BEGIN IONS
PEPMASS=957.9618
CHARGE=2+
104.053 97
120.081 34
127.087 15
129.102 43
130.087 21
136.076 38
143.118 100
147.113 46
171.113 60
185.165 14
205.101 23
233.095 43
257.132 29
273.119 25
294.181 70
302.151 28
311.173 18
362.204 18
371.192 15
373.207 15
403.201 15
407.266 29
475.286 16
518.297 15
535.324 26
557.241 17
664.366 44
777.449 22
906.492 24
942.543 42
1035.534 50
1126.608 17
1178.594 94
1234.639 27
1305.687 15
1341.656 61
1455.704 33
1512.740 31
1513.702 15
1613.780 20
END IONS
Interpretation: GIMTGNYE(+14.02)EEIEQLFK (90%)
PTMs: methylation on E8
Theoretical neutral mass: 1913.9081 Da
Mass error: +0.5 ppm
Share of listed intensity explained: 80%
Bonds covered: 14 of 15
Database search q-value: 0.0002
Protein match: Methylthioribose-1-phosphate isomerase (mtnA, O31662)
Residues: 333-348
Measured neutral mass: 1913.909 Da
Order taken from the database: G1-I2
Fragment matches:
147.113 y1+ +K
294.181 y2+ +F
407.266 y3+ +L
535.324 y4+ +Q
664.366 y5+ +E
777.449 y6+ +I
906.492 y7+ +E
1035.534 y8+ +E
1178.594 y9+ +E(+14.02)
1341.656 y10+ +Y
1455.704 y11+ +N
1613.780 y13+ +TG
171.113 b2+ +GI
302.151 b3+ +M
403.201 b4+ +T
129.102 y1-H2O+
130.087 y1-NH3+
518.297 y4-NH3+
557.241 b6-NH3+
143.118 a2+
205.101 int MT-CO
233.095 int MT
273.119 int TGN
371.192 int IEQ
104.053 Imm-M
120.081 Imm-F
136.076 Imm-Y

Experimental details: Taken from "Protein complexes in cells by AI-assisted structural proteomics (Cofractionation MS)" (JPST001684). The sample originates from Bacillus subtilis subsp. subtilis str. 168. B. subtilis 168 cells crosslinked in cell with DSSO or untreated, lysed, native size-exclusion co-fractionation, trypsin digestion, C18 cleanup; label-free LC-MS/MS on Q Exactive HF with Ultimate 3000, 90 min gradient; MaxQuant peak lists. enzyme=trypsin.